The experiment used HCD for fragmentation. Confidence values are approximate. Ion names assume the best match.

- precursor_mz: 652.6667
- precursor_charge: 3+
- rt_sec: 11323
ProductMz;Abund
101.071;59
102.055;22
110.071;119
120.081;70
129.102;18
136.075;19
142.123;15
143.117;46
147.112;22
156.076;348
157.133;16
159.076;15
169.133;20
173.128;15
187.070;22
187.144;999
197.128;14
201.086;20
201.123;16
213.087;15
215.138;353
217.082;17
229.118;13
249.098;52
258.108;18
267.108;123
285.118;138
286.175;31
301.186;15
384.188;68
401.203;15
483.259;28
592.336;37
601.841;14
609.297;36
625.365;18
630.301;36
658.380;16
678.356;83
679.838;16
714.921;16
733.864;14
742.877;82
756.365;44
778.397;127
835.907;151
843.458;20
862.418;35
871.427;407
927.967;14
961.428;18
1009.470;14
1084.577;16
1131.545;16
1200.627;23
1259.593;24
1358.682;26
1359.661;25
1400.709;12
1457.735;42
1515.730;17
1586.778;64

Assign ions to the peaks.
y1 +H (156.08) | y2 +E (285.12) | y3 +V (384.19) | y4 +V (483.26) | y9 (1084.58) | y10++ +V (592.34) | y12++ +GD (678.36) | y13++ +E (742.88) | y14++ +A (778.40) | y15++ +D (835.91) | y16++ +A (871.43) | y17++ +L (927.97) | b2 +TL (215.14) | b3 +A (286.18) | b4 +D (401.20) | y2-H2O (267.11) | y13-H2O++ (733.86) | y16-H2O++ (862.42) | b2-H2O (197.13) | a2 (187.14) | AD-CO internal (159.08) | AD internal (187.07) | AE internal (201.09) | VE-CO internal (201.12) | VE internal (229.12) | ADA internal (258.11) | imm. Q (101.07) | imm. E (102.06) | imm. H (110.07) | imm. F (120.08)

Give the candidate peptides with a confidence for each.
TLADAEGDVFRGLQVVEH
Conf.: 99%

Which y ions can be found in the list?
y1, y2, y3, y4, y9, y10, y12, y13, y14, y15, y16 and y17.

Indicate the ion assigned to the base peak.
At m/z 187.144 the ion is a2, which denotes the first 2 residues (TL), charge 1+, minus CO.

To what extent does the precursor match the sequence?
Compared with the calculated m/z (652.6656), the error amounts to +1.7 ppm.

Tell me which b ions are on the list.
b2, b3 and b4.